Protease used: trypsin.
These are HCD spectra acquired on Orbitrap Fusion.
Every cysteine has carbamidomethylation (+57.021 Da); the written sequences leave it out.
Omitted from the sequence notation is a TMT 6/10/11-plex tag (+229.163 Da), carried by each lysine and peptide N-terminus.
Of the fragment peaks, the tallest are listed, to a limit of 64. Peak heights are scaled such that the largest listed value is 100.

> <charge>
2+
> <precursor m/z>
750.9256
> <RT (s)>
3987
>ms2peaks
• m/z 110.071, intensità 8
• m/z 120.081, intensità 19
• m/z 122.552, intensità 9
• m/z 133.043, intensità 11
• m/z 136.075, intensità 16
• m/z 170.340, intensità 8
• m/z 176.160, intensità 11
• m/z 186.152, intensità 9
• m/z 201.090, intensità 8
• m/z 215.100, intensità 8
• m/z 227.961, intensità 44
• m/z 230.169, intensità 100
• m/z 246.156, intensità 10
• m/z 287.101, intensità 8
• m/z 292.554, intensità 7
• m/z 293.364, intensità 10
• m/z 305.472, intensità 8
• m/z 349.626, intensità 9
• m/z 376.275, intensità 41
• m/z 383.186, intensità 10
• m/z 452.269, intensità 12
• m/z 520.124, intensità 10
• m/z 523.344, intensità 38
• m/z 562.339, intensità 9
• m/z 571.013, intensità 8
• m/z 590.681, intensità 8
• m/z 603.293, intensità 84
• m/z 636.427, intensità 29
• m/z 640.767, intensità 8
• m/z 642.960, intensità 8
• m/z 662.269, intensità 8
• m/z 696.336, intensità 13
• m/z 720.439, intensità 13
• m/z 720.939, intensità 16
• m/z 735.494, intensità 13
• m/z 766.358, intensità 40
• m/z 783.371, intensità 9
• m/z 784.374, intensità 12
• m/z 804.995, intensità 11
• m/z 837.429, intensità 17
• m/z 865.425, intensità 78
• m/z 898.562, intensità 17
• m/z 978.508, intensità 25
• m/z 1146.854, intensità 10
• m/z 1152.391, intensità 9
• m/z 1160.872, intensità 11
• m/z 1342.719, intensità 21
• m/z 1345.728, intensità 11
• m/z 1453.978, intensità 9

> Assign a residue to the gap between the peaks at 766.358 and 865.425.
A gap of 99.067 fits valine (V), residue mass 99.068.

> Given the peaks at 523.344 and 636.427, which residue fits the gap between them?
The spacing of 113.083 matches leucine or isoleucine (L/I), whose residue mass is 113.084.

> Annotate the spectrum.
120.081 imm. F, 136.075 imm. Y, 230.169 cleaved tag, 376.275 y1, 523.344 y2, 603.293 b4, 636.427 y3, 735.494 y4, 766.358 b5, 837.429 a6, 865.425 b6, 898.562 y5, 978.508 b7

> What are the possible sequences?
1. GSNDYVIFK | secure, 99%